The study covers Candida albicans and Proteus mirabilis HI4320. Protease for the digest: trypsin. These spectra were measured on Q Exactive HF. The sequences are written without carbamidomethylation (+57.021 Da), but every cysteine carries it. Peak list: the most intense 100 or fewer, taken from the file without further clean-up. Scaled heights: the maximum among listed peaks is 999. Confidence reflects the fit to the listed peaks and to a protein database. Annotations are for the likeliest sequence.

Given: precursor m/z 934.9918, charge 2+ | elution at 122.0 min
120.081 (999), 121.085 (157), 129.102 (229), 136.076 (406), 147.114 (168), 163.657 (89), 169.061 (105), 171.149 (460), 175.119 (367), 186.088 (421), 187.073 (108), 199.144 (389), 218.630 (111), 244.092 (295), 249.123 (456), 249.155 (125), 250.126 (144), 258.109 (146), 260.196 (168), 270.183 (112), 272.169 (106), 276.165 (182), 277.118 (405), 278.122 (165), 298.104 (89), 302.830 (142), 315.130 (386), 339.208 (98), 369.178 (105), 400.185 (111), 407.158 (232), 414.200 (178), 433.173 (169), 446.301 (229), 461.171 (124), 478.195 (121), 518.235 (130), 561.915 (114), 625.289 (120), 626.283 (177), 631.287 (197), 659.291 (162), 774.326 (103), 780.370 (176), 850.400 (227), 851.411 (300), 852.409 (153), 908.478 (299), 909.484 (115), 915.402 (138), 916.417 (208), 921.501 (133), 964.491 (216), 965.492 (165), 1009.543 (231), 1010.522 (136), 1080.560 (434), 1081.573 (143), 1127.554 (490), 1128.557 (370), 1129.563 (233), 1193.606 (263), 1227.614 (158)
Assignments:
- y1, 147.114
- y2, 260.196
- y4, 446.301
- y9, 908.478
- y10, 1009.543
- y11, 1080.560
- b2, 199.144
- b3, 270.183
- y1-H2O, 129.102
- b6-NH3, 659.291
- a2, 171.149
- internal ANE, 315.130
- internal NEY, 407.158
- internal VANE, 414.200
- internal ANEY, 478.195
- F immonium, 120.081
- Y immonium, 136.076
- F immonium 13C, 121.085
- y9 13C, 909.484
- y11 13C, 1081.573
Best hit: VVANEYLATGGSNFSVLK
Probability: 90%
Alternatives: nothing close
Modifications: none; Mass error: +0.6 ppm; Matched intensity: 40%; Backbone bonds with an ion: 8 of 17; Neutral mass: 1867.969 Da; Order not fixed by the main ion series: N4-L7, G10-F14, S15-V16